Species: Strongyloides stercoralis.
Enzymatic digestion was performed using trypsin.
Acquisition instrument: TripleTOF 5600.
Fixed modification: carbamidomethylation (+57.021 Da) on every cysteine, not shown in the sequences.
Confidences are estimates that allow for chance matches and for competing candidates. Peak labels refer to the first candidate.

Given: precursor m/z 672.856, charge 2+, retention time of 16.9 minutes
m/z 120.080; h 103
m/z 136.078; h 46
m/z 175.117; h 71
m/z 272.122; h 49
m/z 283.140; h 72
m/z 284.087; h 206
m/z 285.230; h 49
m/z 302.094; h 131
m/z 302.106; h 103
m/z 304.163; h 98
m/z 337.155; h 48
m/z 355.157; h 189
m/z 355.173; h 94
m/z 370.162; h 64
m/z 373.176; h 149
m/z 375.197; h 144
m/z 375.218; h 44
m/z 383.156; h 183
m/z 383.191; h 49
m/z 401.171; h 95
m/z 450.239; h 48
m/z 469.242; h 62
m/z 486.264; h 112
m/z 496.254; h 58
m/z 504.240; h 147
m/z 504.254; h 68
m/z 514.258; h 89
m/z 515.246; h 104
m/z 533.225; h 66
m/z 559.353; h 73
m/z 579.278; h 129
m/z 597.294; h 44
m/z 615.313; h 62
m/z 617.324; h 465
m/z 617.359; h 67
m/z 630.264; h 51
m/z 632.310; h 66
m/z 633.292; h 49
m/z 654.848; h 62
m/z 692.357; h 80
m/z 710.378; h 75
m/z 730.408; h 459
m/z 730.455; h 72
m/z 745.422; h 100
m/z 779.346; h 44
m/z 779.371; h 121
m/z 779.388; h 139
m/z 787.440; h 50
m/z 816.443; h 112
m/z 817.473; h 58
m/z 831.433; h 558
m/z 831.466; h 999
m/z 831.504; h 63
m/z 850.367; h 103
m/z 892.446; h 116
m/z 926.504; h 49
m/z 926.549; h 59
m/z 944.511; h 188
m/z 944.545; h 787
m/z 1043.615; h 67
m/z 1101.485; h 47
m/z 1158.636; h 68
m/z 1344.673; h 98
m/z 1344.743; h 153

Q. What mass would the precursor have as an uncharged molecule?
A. With 1.00728 as the proton mass, (m/z − 1.00728) × 2 = 1343.697 Da.

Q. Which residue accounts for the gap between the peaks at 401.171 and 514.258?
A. The observed gap, 113.087, agrees with the residue mass of leucine or isoleucine (L/I), 113.084.

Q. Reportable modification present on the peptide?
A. No, nothing to report.

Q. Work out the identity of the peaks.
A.
y1+: 175.117
y2+: 304.163
y3+: 375.197
y4+: 504.240
y5+: 617.324
y6+: 730.408
y7+: 831.466
y8+: 944.545
y9+: 1043.615
y10+: 1158.636
b3+: 302.094
b4+: 401.171
b5+: 514.258
y8-H2O+: 926.549
b3-H2O+: 284.087
b4-H2O+: 383.156
b6-H2O+: 597.294
b7-H2O+: 710.378
int. GDV: 272.122

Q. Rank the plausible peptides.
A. EGDVLTLLEAER
P(correct): 99%
Other contenders: -

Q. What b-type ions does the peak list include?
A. b3, b4 and b5.

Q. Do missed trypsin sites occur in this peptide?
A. No site was missed.

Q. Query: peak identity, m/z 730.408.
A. m/z 730.408 corresponds to y6+, i.e. the last 6 residues (LLEAER), charge 1+.

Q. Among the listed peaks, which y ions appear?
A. y1, y2, y3, y4, y5, y6, y7, y8, y9 and y10.